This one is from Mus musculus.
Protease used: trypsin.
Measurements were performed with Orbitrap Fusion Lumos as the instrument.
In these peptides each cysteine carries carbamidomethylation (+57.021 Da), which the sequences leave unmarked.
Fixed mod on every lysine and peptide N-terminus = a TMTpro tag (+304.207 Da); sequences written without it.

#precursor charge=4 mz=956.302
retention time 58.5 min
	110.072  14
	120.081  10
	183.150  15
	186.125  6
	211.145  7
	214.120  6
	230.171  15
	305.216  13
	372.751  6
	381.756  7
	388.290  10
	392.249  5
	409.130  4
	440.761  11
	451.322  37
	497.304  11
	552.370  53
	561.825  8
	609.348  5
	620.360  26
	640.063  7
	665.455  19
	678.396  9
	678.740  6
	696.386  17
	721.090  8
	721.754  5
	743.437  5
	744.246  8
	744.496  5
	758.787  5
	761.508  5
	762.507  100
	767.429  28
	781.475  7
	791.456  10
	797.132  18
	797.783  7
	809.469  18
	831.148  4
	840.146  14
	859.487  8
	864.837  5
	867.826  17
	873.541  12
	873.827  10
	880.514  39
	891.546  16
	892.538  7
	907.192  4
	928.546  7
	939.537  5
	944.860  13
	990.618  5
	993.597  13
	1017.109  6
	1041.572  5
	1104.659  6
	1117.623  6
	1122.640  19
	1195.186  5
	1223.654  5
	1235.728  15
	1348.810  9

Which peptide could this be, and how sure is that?
SLDFLIELLHKDQLDETVNVEPLTK, confident, 99%

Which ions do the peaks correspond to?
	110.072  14 immonium H
	120.081  10 immonium F
	183.150  15 int PL-CO
	186.125  6 int VN-CO
	211.145  7 int PL
	214.120  6 int VN
	230.171  15 ?
	305.216  13 tag ion
	372.751  6 y4-H2O++
	381.756  7 y4++
	388.290  10 ?
	392.249  5 b1
	409.130  4 ?
	440.761  11 ?
	451.322  37 y1
	497.304  11 ?
	552.370  53 y2
	561.825  8 ?
	609.348  5 ?
	620.360  26 b3
	640.063  7 b11+++
	665.455  19 y3
	678.396  9 ?
	678.740  6 ?
	696.386  17 ?
	721.090  8 b13+++
	721.754  5 ?
	743.437  5 b10++
	744.246  8 ?
	744.496  5 y4-H2O
	758.787  5 b14+++
	761.508  5 ?
	762.507  100 y4
	767.429  28 b4
	781.475  7 ?
	791.456  10 ?
	797.132  18 b15+++
	797.783  7 ?
	809.469  18 ?
	831.148  4 ?
	840.146  14 b16+++
	859.487  8 ?
	864.837  5 ?
	867.826  17 ?
	873.541  12 y5-H2O
	873.827  10 b17+++
	880.514  39 b5
	891.546  16 y5
	892.538  7 ?
	907.192  4 ?
	928.546  7 ?
	939.537  5 ?
	944.860  13 b19+++
	990.618  5 y6
	993.597  13 b6
	1017.109  6 b12++
	1041.572  5 ?
	1104.659  6 y7
	1117.623  6 ?
	1122.640  19 b7
	1195.186  5 b15++
	1223.654  5 ?
	1235.728  15 b8
	1348.810  9 b9